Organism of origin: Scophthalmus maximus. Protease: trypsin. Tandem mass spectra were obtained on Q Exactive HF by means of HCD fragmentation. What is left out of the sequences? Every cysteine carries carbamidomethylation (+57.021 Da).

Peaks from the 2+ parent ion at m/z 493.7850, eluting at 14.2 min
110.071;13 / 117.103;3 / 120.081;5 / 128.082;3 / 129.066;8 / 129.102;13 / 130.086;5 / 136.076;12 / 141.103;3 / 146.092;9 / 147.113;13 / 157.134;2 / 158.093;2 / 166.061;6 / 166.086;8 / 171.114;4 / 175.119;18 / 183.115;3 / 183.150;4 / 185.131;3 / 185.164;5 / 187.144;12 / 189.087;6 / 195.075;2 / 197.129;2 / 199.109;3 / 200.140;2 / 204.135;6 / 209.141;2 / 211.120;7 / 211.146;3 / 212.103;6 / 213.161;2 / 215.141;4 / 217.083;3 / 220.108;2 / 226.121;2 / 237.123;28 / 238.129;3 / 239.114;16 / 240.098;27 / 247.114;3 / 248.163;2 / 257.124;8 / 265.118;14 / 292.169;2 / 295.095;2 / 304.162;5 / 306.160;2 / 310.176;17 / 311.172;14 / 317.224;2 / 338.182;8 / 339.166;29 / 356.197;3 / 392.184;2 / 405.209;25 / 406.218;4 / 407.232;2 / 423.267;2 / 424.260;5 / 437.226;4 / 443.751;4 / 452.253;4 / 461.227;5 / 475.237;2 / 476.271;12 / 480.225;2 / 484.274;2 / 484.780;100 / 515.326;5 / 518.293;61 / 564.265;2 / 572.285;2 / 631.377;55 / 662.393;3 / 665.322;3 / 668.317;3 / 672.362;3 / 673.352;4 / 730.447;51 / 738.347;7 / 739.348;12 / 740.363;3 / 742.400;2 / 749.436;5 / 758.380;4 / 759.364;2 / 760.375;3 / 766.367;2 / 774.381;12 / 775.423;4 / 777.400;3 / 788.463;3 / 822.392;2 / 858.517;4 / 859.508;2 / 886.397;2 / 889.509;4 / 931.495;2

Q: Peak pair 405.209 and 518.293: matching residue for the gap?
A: A gap of 113.084 fits leucine or isoleucine (L/I), residue mass 113.084.

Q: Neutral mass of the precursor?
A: 985.555 Da. Working: subtract the proton mass 1.00728 from the m/z, then multiply by 2.

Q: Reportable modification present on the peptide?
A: No, there is none to report.

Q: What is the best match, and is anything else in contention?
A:
1. QQVILTER (0.99)

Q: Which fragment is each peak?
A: y1 (175.119), y2 (304.162), y3 (405.209), y4 (518.293), y5 (631.377), y6 (730.447), b2 (257.124), b3 (356.197), y1-NH3 (158.093), b2-H2O (239.114), b2-NH3 (240.098), b3-H2O (338.182), b3-NH3 (339.166), b4-NH3 (452.253), parent-H2O^2+ (484.780), int VI-CO (185.164), int LT-CO (187.144), int LT-H2O (197.129), int VI (213.161), int LT (215.141)

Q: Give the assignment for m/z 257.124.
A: The ion at m/z 257.124 is b2, corresponding to the first 2 residues (QQ), charge 1+.

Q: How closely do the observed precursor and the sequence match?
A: Error -0.2 ppm vs. calculated m/z 493.7851.